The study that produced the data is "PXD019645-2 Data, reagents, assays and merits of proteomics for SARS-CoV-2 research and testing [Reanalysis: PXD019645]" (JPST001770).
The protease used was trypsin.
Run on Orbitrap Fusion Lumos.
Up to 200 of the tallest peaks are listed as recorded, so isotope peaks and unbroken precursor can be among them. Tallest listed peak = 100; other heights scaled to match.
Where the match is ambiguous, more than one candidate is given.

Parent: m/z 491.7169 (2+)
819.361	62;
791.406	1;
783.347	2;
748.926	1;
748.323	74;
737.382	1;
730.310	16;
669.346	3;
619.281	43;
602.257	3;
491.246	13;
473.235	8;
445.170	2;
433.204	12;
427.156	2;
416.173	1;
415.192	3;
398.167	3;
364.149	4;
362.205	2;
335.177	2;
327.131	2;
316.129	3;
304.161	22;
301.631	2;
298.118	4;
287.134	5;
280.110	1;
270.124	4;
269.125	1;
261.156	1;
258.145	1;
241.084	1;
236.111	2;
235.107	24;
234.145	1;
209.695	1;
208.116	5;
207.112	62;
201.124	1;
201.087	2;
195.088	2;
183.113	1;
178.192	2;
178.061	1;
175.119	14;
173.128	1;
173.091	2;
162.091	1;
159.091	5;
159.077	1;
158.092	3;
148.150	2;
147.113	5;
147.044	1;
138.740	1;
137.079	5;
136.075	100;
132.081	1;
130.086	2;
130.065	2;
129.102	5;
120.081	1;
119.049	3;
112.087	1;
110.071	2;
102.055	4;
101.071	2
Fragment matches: 175.119 -> y1 +R; 304.161 -> y2 +E; 433.204 -> y3 +E; 619.281 -> y4 +W; 748.323 -> y5 +E; 819.361 -> y6 +A; 235.107 -> b2 +YA; 364.149 -> b3 +E; 158.092 -> y1-NH3; 287.134 -> y2-NH3; 415.192 -> y3-H2O; 416.173 -> y3-NH3; 602.257 -> y4-NH3; 301.631 -> y4-NH3^2; 730.310 -> y5-H2O; 207.112 -> a2; 173.091 -> int(AE-CO); 201.087 -> int(AE); 298.118 -> int(EW-H2O); 316.129 -> int(EW); 445.170 -> int(EWE); 102.055 -> Imm-E; 112.087 -> Imm-R-NH3; 136.075 -> Imm-Y; 159.091 -> Imm-W; 137.079 -> Imm-Y M+1; 208.116 -> a2 M+1; 236.111 -> b2 M+1
Putative peptide: YAEWEER
Probability correct: 99%
Formula: C44H59N11O15
Calculated mass: 981.4192 Da
Error: +0.0 ppm
Intensity explained: 84%
Bond coverage: 6 of 6
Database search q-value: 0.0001
Residues whose order the peaks leave open: none